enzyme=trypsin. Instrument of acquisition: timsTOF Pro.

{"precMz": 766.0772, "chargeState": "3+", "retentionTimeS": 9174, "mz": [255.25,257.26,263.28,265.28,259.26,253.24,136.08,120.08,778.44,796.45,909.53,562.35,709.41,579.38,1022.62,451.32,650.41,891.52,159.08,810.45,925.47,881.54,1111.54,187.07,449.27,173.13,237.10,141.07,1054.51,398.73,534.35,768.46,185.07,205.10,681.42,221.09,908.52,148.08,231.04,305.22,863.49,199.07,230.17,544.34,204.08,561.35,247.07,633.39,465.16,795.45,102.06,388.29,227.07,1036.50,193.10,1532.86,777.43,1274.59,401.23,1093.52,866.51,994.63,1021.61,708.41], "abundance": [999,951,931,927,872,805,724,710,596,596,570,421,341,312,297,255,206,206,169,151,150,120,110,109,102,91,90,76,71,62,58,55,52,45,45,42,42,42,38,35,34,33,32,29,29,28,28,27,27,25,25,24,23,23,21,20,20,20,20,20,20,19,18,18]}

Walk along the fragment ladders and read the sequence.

The neutral mass is 2295.210 Da for the 3+ precursor at m/z 766.0772.

y ions: C-terminus first, starting mass water plus a proton (19.018):
y1 451.32: +432.30 = K(+304.21)
y2 579.38: +128.06 = Q
y3 650.41: +71.03 = A
y4 810.45: +160.04 = C(+57.02)
y5 925.47: +115.02 = D
y6 1054.51: +129.04 = E
y7 1111.54: +57.03 = G
y8 1274.59: +163.05 = Y
Spacing between the final y ion and MH+: 1021.63 = an unread stretch

b-ion ladder, read starting at the N-terminus, from a single proton (1.007):
b2 449.27: +448.26 = a gap, perhaps G + S, after taking off the terminal +304.21
b3 562.35: +113.08 = L/I
b4 709.41: +147.06 = F
b5 796.45: +87.04 = S
b6 909.53: +113.08 = L/I
b7 1022.62: +113.09 = L/I

These singly charged ions give only part of the sequence: [448.26]LFSLLYGEDC(cam)AQK(tmtpro). Each L may be isoleucine.

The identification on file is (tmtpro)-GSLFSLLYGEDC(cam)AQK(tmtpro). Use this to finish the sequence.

- (tmtpro)-GS: calculated 448.261, observed 448.26
Total: 2295.207 Da calculated, 2295.210 Da from the precursor.

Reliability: 99%
Fragment matches: 451.32 y1, 579.38 y2, 650.41 y3, 810.45 y4, 925.47 y5, 1054.51 y6, 1111.54 y7, 1274.59 y8, 449.27 b2, 562.35 b3, 709.41 b4, 796.45 b5, 909.53 b6, 1022.62 b7, 633.39 y3-17, 1036.50 y6-18, 1093.52 y7-18, 544.34 b3-18, 778.44 b5-18, 891.52 b6-18, 534.35 a3, 681.42 a4, 881.54 a6, 465.16 int YGED, 120.08 imm F, 136.08 imm Y